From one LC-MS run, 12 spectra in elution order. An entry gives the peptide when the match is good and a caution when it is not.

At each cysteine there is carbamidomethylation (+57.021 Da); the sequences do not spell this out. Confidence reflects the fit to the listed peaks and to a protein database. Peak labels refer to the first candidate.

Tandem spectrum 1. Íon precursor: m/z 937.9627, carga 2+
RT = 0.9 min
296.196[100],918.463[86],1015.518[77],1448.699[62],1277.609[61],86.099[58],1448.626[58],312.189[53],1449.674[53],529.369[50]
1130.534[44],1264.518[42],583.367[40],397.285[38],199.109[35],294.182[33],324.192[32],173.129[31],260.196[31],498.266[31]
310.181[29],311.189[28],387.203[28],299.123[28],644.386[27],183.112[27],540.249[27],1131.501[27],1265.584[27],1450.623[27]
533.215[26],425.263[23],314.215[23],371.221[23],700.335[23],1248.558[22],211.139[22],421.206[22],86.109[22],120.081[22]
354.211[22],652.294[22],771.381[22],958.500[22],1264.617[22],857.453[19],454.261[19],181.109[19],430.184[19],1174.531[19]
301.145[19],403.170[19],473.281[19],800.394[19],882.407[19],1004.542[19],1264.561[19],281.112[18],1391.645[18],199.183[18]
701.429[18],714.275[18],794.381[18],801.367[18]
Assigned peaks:
260.196  y2 +LK
529.369  y5 +GVI
644.386  y6 +D
701.429  y7 +G
918.463  y9 +GC
1264.561  y11 +CW
312.189  b3 +IPT
771.381  b6 +LWC
1174.531  b9 +WGC
294.182  b3-H2O
498.266  int PTLW
86.099  immonium L/I
Interpretation: IPTLWCWGCGDGVILK
Posterior probability: 90%
Bonds covered: 8 of 15 | Order not shown by the fragments: I1-T3, L4-W5, G8-C9, G12-I14, L15-K16

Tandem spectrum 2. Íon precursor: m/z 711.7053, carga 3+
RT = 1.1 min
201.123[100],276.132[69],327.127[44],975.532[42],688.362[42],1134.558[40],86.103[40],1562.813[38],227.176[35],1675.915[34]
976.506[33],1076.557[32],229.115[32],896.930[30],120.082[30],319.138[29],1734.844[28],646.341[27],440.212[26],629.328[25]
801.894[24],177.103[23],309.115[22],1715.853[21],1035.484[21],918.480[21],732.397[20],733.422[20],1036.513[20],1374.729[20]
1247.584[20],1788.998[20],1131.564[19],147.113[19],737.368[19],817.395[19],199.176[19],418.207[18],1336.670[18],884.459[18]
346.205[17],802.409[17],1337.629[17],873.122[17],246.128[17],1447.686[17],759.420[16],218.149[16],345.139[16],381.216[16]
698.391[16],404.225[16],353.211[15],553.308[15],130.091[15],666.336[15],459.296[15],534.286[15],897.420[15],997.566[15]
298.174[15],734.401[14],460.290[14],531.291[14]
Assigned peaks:
147.113  y1 +K
817.395  y6
1035.484  y8 +AF
1134.558  y9 +V
1336.670  y11 +TT
1562.813  y13 +LL
1675.915  y14 +I
1788.998  y15 +I
345.139  b3 +ESQ
327.127  b3-H2O
440.212  b4-H2O
553.308  b5-H2O
120.082  immonium F
Interpretation: ESQIILLTTVAFEHQFEK
Posterior probability: 90%
Bonds covered: 8 of 17 | Protein match: Flagellar motor switch protein FliN (fliY, A0A438XP85) | Order not shown by the fragments: E1-Q3, A11-F12, E13-E17

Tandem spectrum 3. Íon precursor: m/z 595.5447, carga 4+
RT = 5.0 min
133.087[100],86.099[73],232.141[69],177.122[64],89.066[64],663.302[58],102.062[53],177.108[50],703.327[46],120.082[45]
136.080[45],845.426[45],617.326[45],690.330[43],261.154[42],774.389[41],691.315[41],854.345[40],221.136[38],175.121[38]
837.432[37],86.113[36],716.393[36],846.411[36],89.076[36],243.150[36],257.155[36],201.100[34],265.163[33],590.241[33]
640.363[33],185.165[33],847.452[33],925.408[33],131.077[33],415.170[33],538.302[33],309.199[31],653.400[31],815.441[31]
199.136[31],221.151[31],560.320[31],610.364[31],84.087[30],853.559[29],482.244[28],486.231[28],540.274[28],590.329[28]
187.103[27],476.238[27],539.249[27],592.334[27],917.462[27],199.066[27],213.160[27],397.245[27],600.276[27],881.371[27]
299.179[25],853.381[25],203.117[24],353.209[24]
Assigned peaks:
175.121  y1 +R
232.141  y2 +G
853.381  y7
213.160  b2 +LV
653.400  b7
185.165  a2
Interpretation: LVAAINAVTSETGVEAYTDQNGR
Posterior probability: 90%
Bonds covered: 5 of 22 | Order not shown by the fragments: L1-V2, A3-A7, V8-A16, Y17-N21

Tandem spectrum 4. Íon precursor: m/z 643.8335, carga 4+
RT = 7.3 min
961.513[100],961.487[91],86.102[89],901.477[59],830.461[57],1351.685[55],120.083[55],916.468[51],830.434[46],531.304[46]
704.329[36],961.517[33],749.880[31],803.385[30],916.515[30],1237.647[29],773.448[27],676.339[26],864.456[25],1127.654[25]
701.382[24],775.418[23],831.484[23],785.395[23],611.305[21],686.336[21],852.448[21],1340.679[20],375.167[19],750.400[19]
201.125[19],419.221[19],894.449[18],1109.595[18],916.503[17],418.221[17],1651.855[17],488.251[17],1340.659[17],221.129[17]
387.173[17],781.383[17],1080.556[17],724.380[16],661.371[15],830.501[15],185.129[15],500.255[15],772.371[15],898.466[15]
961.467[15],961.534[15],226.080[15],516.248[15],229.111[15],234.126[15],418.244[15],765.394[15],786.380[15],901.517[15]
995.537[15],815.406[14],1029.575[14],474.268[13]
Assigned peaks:
474.268  y4
701.382  y6 +NL
864.456  y7 +Y
961.513  y8 +P
781.383  b8
1237.647  b12
1351.685  b13 +N
676.339  b13 2+
749.880  b14 2+ +F
375.167  int PYN
488.251  int LPYN
120.083  immonium F
Interpretation: ASLDLSGHLTIENFLPYNLNNVK
Posterior probability: 90%
Bonds covered: 8 of 22 | Order not shown by the fragments: A1-H8, L9-E12, N18-L19, N20-K23

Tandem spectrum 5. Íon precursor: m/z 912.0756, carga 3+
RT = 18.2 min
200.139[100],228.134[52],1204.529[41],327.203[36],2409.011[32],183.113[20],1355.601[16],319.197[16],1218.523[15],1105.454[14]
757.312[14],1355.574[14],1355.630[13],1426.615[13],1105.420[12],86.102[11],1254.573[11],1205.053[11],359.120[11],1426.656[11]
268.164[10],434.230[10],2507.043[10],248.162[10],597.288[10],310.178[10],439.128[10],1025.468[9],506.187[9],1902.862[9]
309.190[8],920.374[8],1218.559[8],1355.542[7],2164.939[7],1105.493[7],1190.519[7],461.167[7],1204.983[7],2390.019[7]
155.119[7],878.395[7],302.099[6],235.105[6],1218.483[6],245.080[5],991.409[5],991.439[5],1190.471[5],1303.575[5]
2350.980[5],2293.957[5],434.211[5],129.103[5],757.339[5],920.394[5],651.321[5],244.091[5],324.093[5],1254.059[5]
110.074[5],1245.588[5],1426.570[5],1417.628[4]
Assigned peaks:
248.162  y2 +TK
319.197  y3 +A
434.230  y4 +D
597.288  y5 +Y
757.312  y6 +C
920.374  y7 +Y
991.409  y8 +A
1105.454  y9 +N
1218.559  y10 +L
1355.601  y11 +H
1426.656  y12 +A
878.395  y15 2+ +TDL
1902.862  y16 +F
1025.468  y17 2+ +F
2164.939  y18 +D
1204.529  y21 2+ +GGE
1254.059  y22 2+ +V
228.134  b2 +NL
327.203  b3 +V
129.103  y1-H2O
2390.019  y21-H2O
309.190  b3-H2O
310.178  b3-NH3
200.139  a2
235.105  int AY
244.091  int GGE
302.099  int GED
359.120  int GGED
439.128  int CYD
110.074  immonium H
Interpretation: NLVGGEDFFTDLAHLNAYCYDATK
Posterior probability: 99%
Bonds covered: 17 of 23 | Order not shown by the fragments: N1-L2, G4-E6, T10-L12, T23-K24

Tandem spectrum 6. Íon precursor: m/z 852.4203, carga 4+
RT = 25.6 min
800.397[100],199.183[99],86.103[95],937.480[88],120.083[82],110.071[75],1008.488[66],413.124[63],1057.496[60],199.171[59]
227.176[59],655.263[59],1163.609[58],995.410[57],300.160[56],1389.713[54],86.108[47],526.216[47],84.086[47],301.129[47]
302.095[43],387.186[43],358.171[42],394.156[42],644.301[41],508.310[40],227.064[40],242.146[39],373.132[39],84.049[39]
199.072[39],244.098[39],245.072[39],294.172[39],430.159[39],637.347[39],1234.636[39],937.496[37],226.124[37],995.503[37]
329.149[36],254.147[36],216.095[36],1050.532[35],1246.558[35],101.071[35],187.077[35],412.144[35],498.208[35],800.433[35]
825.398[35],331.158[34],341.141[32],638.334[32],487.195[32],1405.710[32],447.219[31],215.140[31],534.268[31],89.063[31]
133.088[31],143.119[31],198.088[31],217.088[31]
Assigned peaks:
508.310  y4
637.347  y5 +E
800.433  y6 +Y
937.480  y7 +H
227.176  b2 +IL
199.183  a2
101.071  immonium Q
110.071  immonium H
120.083  immonium F
Interpretation: ILQDEGIEFVFTHANNSQEALLHYETLFK
Posterior probability: 60%

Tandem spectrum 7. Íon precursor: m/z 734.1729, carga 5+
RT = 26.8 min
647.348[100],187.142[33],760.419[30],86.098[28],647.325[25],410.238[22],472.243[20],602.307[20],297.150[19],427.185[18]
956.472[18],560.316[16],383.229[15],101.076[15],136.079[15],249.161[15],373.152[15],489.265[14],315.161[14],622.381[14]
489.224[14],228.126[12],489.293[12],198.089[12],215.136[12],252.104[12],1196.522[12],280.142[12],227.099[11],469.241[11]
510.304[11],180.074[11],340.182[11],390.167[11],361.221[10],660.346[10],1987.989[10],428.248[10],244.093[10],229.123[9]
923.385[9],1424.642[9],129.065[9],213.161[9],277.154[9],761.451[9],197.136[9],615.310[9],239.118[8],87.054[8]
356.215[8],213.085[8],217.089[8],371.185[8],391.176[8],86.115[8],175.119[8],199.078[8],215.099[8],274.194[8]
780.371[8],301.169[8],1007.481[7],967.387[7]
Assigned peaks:
175.119  y1 +R
361.221  y3 +SV
560.316  y5 +AQ
647.348  y6 +S
760.419  y7 +I
315.161  b3 +QSV
428.248  b4 +I
198.089  b2-H2O
297.150  b3-H2O
410.238  b4-H2O
390.167  int PEY
86.098  immonium L/I
Interpretation: QSVIVLPEYVINPFFHHNMGLDLNEISAQSVR
Posterior probability: 60%

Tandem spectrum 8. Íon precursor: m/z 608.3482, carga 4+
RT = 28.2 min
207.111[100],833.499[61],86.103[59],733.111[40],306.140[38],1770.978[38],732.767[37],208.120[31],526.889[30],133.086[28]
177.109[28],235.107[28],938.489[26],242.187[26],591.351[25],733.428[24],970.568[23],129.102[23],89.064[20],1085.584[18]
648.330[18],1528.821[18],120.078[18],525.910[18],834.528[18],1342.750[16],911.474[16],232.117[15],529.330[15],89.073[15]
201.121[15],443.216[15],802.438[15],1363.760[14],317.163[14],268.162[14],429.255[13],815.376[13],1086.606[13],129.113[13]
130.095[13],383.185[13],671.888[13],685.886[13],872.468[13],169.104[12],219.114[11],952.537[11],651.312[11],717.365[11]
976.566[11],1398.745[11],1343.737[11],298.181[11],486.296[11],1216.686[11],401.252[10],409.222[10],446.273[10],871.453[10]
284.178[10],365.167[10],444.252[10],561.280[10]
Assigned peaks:
833.499  y7
970.568  y8 +H
1342.750  y11 +CVL
671.888  y11 2+
1770.978  y15
732.767  y19 3+
235.107  b2 +SF
306.140  b3 +A
129.102  y1-H2O
242.187  y2-H2O
207.111  a2
120.078  immonium F
Interpretation: SFAILKPAFICVLHPLSYLIK
Posterior probability: 90%
Bonds covered: 6 of 20 | Order not shown by the fragments: S1-F2, I4-K6, P7-I10, C11-L13, P15-K21

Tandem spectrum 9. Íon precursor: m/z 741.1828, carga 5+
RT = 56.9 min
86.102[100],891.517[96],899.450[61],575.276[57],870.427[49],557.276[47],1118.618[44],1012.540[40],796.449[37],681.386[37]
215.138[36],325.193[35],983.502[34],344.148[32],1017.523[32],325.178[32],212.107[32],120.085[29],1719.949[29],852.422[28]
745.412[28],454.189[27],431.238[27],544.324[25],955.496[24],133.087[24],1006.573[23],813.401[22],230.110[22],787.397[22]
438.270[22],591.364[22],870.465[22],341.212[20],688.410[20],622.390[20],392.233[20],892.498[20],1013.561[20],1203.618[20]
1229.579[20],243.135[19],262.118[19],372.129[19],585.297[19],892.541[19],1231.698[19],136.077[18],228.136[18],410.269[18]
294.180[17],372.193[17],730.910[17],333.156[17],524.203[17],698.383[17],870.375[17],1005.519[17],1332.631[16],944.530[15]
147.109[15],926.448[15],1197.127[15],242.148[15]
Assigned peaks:
294.180  y2 +FK
431.238  y3 +H
544.324  y4 +L
681.386  y5 +H
891.517  y7 +PL
730.910  y12 2+
796.449  y13 2+ +M
1719.949  y14 +Q
243.135  b2 +EI
575.276  b5 +FNA
899.450  b8 +PLN
1012.540  b9 +I
372.193  b3-H2O
557.276  b5-H2O
215.138  a2
333.156  int FNA
372.129  int PNC
438.270  int PLNI
622.390  int PLNIIA
745.412  int PLHLHF
Interpretation: EIFNAPLNIIANPNCSTIQMTQILNPLHLHFK
Posterior probability: 90%
Bonds covered: 12 of 31 | Protein match: Aspartate-semialdehyde dehydrogenase (asd, O25801) | Order not shown by the fragments: E1-I2, F3-A5, P6-N8, I10-I18, T21-N25, P26-L27, F31-K32

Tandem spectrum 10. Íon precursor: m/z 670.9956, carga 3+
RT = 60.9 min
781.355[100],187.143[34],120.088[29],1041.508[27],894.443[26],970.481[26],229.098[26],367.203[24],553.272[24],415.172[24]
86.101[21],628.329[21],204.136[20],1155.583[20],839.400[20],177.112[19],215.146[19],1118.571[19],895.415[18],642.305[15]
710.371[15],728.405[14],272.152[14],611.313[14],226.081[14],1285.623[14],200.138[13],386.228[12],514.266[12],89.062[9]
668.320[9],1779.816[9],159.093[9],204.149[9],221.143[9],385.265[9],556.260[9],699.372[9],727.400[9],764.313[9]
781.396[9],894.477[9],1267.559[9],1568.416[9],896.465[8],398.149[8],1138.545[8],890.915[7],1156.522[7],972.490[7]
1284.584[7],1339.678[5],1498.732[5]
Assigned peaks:
204.136  y2 +GK
367.203  y3 +Y
553.272  y4 +W
781.355  y6 +NN
894.443  y7 +I
1041.508  y8 +F
1284.584  y10 +EN
628.329  b6
727.400  b7 +V
970.481  b9 +EN
1138.545  y9-NH3
1267.559  y10-NH3
1779.816  y15-NH3
611.313  b6-NH3
710.371  b7-NH3
839.400  b8-NH3
187.143  a2
415.172  int NNW
159.093  immonium W
Interpretation: TLGIENVENFINNWYGK
Posterior probability: 99%
Bonds covered: 8 of 16 | Order not shown by the fragments: T1-N6, E8-N9, G16-K17

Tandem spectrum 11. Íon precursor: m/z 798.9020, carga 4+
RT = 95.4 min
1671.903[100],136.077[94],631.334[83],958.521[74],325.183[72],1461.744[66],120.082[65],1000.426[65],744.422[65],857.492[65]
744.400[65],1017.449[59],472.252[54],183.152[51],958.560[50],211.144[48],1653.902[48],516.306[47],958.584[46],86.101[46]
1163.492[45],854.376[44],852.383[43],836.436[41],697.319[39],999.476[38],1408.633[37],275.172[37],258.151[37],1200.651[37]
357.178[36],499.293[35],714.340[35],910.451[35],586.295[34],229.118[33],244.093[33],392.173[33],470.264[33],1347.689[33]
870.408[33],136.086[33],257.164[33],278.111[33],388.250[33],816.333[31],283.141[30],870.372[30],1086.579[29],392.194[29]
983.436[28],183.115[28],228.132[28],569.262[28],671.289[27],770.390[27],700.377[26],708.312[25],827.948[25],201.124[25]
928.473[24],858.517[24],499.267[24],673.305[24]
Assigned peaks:
275.172  y2 +QK
388.250  y3 +I
516.306  y4 +Q
631.334  y5 +D
744.422  y6 +L
857.492  y7 +L
958.560  y8 +T
1200.651  y10 +NQ
1461.744  y12 +NF
1671.903  y14 +PL
836.436  y14 2+
228.132  b2 +LN
870.408  b7
1017.449  b8 +F
1408.633  b11 +YLD
499.293  y4-NH3
1653.902  y14-H2O
827.948  y14-NH3 2+
852.383  b7-H2O
999.476  b8-H2O
1000.426  b8-NH3
1163.492  b9-NH3
201.124  int LD-CO
211.144  int LP
229.118  int LD
244.093  int DQ
278.111  int YN
325.183  int PLN
472.252  int PLNF
586.295  int PLNFN
120.082  immonium F
136.077  immonium Y
Interpretation: LNTTYNYFYLDLPLNFNQTLLDQIQK
Posterior probability: 99%
Bonds covered: 14 of 25 | Order not shown by the fragments: L1-N2, T3-Y7, Y9-D11, P13-L14, N15-F16, N17-Q18, Q25-K26

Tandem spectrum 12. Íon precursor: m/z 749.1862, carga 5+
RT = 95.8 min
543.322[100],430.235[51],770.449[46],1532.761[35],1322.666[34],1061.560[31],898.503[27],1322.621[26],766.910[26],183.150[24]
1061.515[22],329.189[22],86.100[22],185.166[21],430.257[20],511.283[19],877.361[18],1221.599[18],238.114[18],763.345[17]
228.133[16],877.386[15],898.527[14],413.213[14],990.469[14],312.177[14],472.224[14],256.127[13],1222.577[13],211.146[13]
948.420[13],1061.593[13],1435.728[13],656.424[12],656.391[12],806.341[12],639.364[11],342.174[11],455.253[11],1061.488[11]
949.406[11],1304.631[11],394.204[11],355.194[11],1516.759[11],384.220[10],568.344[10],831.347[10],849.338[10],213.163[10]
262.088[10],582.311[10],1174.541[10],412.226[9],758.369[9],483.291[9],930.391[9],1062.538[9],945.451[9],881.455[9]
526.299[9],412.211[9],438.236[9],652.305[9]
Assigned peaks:
329.189  y3 +GPR
430.235  y4 +T
543.322  y5 +I
656.391  y6 +I
770.449  y7 +N
898.503  y8 +Q
1061.560  y9 +Y
1221.599  y10 +C
1322.666  y11 +T
1435.728  y12 +I
1532.761  y13 +P
766.910  y13 2+
213.163  b2 +LV
806.341  b7
877.386  b8 +A
948.420  b9 +A
1061.515  b10 +I
412.226  y4-H2O
413.213  y4-NH3
526.299  y5-NH3
1304.631  y11-H2O
758.369  y13-NH3 2+
185.166  a2
228.133  int LN
256.127  int APS
342.174  int LNN
355.194  int PSAV
511.283  int PSAVGV
Interpretation: LVESFDDAAILNNLLAPSAVGVPITCYQNIITGPR
Posterior probability: 90%
Bonds covered: 16 of 34 | Order not shown by the fragments: L1-V2, E3-D7, L11-V22, G33-R35

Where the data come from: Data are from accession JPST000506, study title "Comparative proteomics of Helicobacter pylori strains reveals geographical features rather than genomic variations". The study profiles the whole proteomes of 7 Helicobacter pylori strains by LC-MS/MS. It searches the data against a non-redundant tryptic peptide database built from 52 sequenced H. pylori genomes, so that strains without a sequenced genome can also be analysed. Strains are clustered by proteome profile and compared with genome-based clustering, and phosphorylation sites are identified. Experimental condition: organism: Helicobacter pylori. The digest was prepared with trypsin.